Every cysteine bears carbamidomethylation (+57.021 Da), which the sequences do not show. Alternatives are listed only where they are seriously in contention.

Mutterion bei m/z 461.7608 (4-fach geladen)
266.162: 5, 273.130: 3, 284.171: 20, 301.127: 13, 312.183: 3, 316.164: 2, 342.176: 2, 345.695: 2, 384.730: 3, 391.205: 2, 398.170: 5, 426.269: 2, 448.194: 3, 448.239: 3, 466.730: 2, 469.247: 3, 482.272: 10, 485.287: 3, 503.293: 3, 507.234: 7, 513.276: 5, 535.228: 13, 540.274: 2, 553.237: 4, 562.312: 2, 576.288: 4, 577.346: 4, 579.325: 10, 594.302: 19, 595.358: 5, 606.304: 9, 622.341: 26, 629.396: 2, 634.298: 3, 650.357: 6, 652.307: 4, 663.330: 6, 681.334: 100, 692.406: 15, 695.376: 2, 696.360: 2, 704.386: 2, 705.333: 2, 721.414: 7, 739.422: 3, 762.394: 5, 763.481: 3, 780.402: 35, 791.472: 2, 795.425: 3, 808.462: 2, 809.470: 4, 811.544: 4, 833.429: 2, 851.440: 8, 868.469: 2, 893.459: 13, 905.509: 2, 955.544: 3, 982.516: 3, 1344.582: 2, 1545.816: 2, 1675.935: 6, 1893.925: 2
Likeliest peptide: APIRPDIVNFVHT[Dehydrated]NLR, 35%
Fragment ions: 485.287 = y4 | 622.341 = y5 | 721.414 = y6 | 868.469 = y7 | 982.516 = y8 | 1675.935 = y14 | 650.357 = b6 | 562.312 = b10++ | 704.386 = y6-NH3 | 851.440 = y7-NH3 | 695.376 = y12-NH3++ | 1545.816 = y13-NH3

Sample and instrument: Species sampled: Mus musculus. Sample details: treatment: proximity-dependent biotinylation of Lima1 interactors; extract: anti-biotin antibody enrichment of biotinylated peptides. The proteins underwent trypsin digestion. Acquisition instrument: timsTOF Pro. The peak lists were processed by MaxQuant, which moves fragments of known charge to their 1+ m/z.